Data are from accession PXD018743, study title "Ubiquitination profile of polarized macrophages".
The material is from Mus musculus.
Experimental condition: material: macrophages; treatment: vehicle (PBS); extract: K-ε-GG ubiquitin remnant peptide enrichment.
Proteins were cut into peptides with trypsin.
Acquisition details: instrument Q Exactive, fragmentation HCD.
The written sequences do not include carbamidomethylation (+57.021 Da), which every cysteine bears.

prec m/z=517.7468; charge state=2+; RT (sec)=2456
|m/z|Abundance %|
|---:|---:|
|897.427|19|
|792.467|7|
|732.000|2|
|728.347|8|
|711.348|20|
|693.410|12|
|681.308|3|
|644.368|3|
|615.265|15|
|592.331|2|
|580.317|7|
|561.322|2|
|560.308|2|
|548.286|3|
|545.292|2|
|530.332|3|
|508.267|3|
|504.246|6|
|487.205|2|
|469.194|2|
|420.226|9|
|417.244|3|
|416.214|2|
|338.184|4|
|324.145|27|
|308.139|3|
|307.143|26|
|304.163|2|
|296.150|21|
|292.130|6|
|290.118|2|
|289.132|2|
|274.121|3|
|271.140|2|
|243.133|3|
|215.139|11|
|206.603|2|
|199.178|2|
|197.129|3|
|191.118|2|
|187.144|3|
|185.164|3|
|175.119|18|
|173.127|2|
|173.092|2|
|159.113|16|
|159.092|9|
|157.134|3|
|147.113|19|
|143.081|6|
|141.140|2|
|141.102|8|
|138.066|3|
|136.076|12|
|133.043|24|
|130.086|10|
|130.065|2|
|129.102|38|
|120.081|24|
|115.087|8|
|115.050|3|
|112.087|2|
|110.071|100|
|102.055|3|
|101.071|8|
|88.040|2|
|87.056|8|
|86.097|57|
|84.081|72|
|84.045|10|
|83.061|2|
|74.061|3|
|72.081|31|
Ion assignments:
m/z 84.045: immonium Q-NH3
m/z 84.081: immonium K-NH3
m/z 86.097: immonium L/I
m/z 101.071: immonium Q
m/z 110.071: immonium H
m/z 129.102: y1-H2O
m/z 130.086: y1-NH3
m/z 133.043: immonium C(cam)
m/z 136.076: immonium Y
m/z 147.113: y1
m/z 159.092: immonium W
m/z 274.121: internal LC
m/z 289.132: y2-H2O
m/z 290.118: y2-NH3
m/z 292.130: internal YQ
m/z 296.150: a2
m/z 307.143: y2
m/z 308.139: b4²⁺
m/z 324.145: b2
m/z 420.226: y3
m/z 469.194: b3-H2O
m/z 487.205: b3
m/z 548.286: y4
m/z 615.265: b4
m/z 711.348: y5
m/z 728.347: b5
m/z 897.427: y6
Potential peptides:
- HWYQLCK	99%
Mods: only the fixed ones
Molecular formula: C48H67N13O11S
Explained intensity: 68%
Backbone bonds with an ion: 6 of 6
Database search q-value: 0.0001